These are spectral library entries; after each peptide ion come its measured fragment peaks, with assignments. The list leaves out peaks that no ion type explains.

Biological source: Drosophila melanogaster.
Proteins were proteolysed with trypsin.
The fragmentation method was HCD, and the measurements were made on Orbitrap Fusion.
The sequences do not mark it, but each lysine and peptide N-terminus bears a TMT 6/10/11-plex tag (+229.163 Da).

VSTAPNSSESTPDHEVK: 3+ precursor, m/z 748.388
212.102 [14] [int(PN)] 213.086 [3] [int(PD)] 230.170 [26] [intact tag] 253.092 [4] [int(DH)] 267.108 [6] [int(HE)] 281.124 [6] [int(PNS-H2O)] 299.134 [7] [int(PNS)] 301.243 [7] [a1] 329.238 [12] [b1] 350.145 [10] [int(PDH)]
371.225 [24] [y4^2] 376.275 [34] [y1] 416.269 [9] [b2] 428.739 [5] [y5^2] 451.193 [3] [int(TPDH)] 468.260 [6] [y6-H2O^2] 475.343 [47] [y2] 477.265 [19] [y6^2] 479.187 [8] [int(PDHE)] 489.322 [4] [a3]
499.307 [5] [b3-H2O] 515.208 [3] [int(PNSSE)] 517.317 [24] [b3] 527.789 [4] [y7^2] 560.359 [11] [a4] 570.344 [8] [b4-H2O] 578.256 [4] [int(PDHEV)] 586.375 [5] [y3-H2O] 588.354 [100] [b4] 604.385 [41] [y3]
741.444 [33] [y4] 799.449 [17] [b6] 828.406 [5] [y13^2] 856.471 [11] [y5] 858.486 [4] [a7] 886.482 [10] [b7] 935.513 [3] [y6-H2O] 953.523 [44] [y6] 955.497 [4] [b8-H2O] 973.513 [7] [b8]
1054.571 [4] [y7] 1074.560 [4] [a9] 1102.555 [10] [b9] 1141.602 [5] [y8] 1171.576 [4] [b10-H2O] 1189.587 [7] [b10] 1262.640 [4] [a11] 1272.624 [3] [b11-H2O] 1290.635 [6] [b11] 1502.713 [3] [b13]
Posterior probability: 0.99

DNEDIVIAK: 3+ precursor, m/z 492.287
185.165 [5] [int(IV-CO)] 213.160 [1] [int(IV)] 230.170 [10] [intact tag] 345.197 [4] [b1] 376.276 [28] [y1] 431.246 [1] [a2] 447.313 [65] [y2] 459.240 [6] [b2] 560.290 [2] [a3] 560.397 [39] [y3]
588.284 [10] [b3] 659.466 [8] [y4] 685.301 [1] [b4-H2O] 686.282 [1] [b4-NH3] 703.310 [100] [b4] 788.401 [5] [a5] 816.395 [29] [b5] 887.469 [2] [a6] 915.464 [8] [b6]
Posterior probability: 0.99

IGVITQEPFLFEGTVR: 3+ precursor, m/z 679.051
120.081 [44] [Imm-F] 175.118 [18] [y1] 197.128 [8] [int(IT-H2O)] 212.102 [9] [int(TQ-H2O)] 215.138 [12] [int(IT)] 217.133 [26] [int(PF-CO)] 230.113 [14] [int(TQ)] 230.169 [52] [intact tag] 245.127 [22] [int(PF)] 343.253 [13] [b1]
358.211 [11] [y3-NH3] 400.274 [22] [b2] 432.255 [28] [y4] 471.346 [14] [a3] 499.342 [100] [b3] 561.297 [19] [y5] 584.431 [9] [a4] 612.426 [72] [b4] 695.463 [17] [b5-H2O] 708.365 [47] [y6]
713.473 [29] [b5] 821.449 [39] [y7] 841.531 [22] [b6] 942.580 [9] [a7] 968.515 [18] [y8] 970.572 [33] [b7] 1065.568 [75] [y9]
Posterior probability: 0.99

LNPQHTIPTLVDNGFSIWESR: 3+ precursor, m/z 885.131
171.112 [4] [int(PT-CO)] 175.118 [6] [y1] 181.097 [11] [int(PT-H2O)] 199.107 [8] [int(PT)] 221.103 [12] [int(HT-H2O)] 226.118 [5] [int(PQ)] 230.169 [16] [intact tag] 239.113 [7] [int(HT)] 262.150 [16] [y2] 294.180 [9] [int(TIP-H2O)]
312.191 [8] [int(TIP)] 315.258 [5] [a1] 343.253 [11] [b1] 391.192 [6] [y3] 410.236 [38] [b5^2] 451.754 [92] [b6-H2O^2] 457.295 [48] [b2] 460.759 [53] [b6^2] 508.296 [11] [b7-H2O^2] 517.301 [6] [b7^2]
526.285 [6] [int(PTLVD)] 554.347 [8] [b3] 577.270 [5] [y4] 654.412 [21] [a4] 682.406 [100] [b4] 777.386 [5] [y6] 791.469 [6] [a5] 819.465 [14] [b5] 892.518 [4] [a6] 902.500 [6] [b6-H2O]
920.512 [17] [b6] 981.474 [5] [y8] 1015.585 [5] [b7-H2O] 1033.597 [10] [b7] 1095.517 [18] [y9] 1210.544 [11] [y10] 1309.611 [7] [y11] 1620.794 [15] [y14] 1621.798 [23] [y14+i]
Posterior probability: 0.99

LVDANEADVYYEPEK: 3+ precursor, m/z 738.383
136.076 [44] [Imm-Y] 230.170 [48] [intact tag] 244.092 [5] [int(NE)] 265.118 [4] [int(YE-CO)] 293.113 [5] [int(YE)] 299.138 [11] [int(YY-CO)] 301.688 [12] [y3^2] 315.258 [4] [a1] 327.133 [4] [int(YY)] 343.253 [13] [b1]
376.275 [62] [y1] 442.322 [17] [b2] 487.307 [6] [y2-H2O] 505.317 [19] [y2] 520.756 [3] [y6-NH3^2] 557.348 [34] [b3] 602.370 [100] [y3] 628.385 [22] [b4] 713.402 [11] [y4-H2O] 731.413 [16] [y4]
742.428 [37] [b5] 843.477 [3] [a6] 854.443 [4] [b6-NH3] 871.471 [16] [b6] 894.476 [16] [y5] 942.506 [7] [b7] 1039.525 [3] [b8-H2O] 1040.516 [4] [b8-NH3] 1057.534 [78] [b8] 1156.602 [14] [b9]
1319.666 [3] [b10] 1320.667 [4] [b10+i]
Posterior probability: 0.99